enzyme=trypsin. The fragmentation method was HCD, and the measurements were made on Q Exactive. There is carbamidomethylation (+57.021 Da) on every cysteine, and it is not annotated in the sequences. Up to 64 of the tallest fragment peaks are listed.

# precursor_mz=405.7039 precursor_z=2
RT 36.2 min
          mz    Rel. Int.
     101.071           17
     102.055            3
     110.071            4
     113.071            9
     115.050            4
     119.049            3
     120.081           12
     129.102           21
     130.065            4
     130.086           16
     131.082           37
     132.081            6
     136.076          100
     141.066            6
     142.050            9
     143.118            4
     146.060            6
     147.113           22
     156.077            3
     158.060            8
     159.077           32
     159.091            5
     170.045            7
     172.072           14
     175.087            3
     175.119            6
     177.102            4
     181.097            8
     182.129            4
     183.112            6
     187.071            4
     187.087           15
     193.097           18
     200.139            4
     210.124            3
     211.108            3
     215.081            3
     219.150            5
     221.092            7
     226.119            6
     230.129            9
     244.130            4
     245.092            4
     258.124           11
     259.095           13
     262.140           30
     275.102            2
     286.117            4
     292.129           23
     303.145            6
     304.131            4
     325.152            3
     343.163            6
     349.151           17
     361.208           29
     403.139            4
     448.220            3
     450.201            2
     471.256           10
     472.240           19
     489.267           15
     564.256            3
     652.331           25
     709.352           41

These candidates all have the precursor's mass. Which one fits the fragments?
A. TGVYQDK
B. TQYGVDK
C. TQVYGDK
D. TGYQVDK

Final answer: D, TGYQVDK. Matched b and y ions by option: 5 for A, 5 for B, 3 for C and 8 for D.

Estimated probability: 99%
Peak identities:
Y immonium: 136.076
y6: 709.352
a2: 131.082
b2: 159.077
y2: 262.140
y3: 361.208
y5: 652.331
int. YQ: 292.129
y1: 147.113
y1-H2O: 129.102
y4-NH3: 472.240
int. GY-CO: 193.097
int. GYQ: 349.151
Q immonium: 101.071
y1-NH3: 130.086
y4: 489.267
y4-H2O: 471.256
int. GY: 221.092
int. QVD: 343.163
b2-H2O: 141.066
y2-H2O: 244.130
b3-H2O: 304.131
int. GYQV: 448.220
b4: 450.201